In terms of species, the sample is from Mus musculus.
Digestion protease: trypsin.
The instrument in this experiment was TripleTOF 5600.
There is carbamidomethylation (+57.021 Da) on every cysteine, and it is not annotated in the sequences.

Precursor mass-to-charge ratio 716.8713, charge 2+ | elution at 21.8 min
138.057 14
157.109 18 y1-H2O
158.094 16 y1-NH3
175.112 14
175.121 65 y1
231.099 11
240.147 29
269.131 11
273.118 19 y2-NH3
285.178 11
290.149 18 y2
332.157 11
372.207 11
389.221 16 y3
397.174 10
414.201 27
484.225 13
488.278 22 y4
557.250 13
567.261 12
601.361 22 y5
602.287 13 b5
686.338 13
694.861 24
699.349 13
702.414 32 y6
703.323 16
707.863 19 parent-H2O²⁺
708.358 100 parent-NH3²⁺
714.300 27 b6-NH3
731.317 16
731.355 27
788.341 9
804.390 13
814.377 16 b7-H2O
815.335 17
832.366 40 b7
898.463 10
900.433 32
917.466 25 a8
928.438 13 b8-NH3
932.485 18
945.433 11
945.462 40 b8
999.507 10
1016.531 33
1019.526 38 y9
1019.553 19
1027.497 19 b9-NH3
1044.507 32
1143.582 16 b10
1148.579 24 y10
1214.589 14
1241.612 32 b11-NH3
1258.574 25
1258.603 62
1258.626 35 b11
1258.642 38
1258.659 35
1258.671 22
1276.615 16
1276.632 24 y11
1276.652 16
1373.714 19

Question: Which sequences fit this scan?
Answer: RQESTETLVVDR - confident, 99%

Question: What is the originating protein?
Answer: TRAF3-interacting protein 1 (Traf3ip1, Q149C2), residues 406 to 417.

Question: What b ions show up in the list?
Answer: b5, b7, b8, b10 and b11.

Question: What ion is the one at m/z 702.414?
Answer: That's y6 at m/z 702.414, in other words the last 6 residues (TLVVDR), charge 1+.

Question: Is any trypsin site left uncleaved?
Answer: Total missed: 1 (after R1).